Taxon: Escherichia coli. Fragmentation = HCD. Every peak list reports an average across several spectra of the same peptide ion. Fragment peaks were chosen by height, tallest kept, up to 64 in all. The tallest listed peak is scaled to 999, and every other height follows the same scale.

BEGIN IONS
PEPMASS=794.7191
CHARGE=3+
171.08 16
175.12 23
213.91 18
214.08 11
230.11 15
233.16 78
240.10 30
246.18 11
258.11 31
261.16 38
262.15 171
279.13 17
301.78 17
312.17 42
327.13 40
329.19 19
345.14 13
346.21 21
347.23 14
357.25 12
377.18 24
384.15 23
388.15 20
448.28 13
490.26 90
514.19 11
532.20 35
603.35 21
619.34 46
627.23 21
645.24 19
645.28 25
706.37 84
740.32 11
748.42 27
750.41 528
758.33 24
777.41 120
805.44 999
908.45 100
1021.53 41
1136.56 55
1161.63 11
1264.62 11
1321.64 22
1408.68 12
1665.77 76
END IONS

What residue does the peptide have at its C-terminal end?
Residue: lysine (K).

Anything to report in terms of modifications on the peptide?
No, nothing to report.

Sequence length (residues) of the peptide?
The peptide is 24 residues long.

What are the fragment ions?
246.18 y2; 347.23 y3; 448.28 y4; 619.34 y6; 706.37 y7; 777.41 y8; 908.45 y9; 1021.53 y10; 1136.56 y11; 1264.62 y12; 1321.64 y13; 1408.68 y14

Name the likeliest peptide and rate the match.
FPQLAMAAGSSGQDLMASGNTTVK
Confidence in the match: 99%
Other candidates: none in contention

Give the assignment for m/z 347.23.
It is y3 at m/z 347.23: the last 3 residues (TVK), charge 1+.

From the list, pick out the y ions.
y2, y3, y4, y6, y7, y8, y9, y10, y11, y12, y13 and y14.

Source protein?
Pilin (traA, P04737), residues 45 to 68.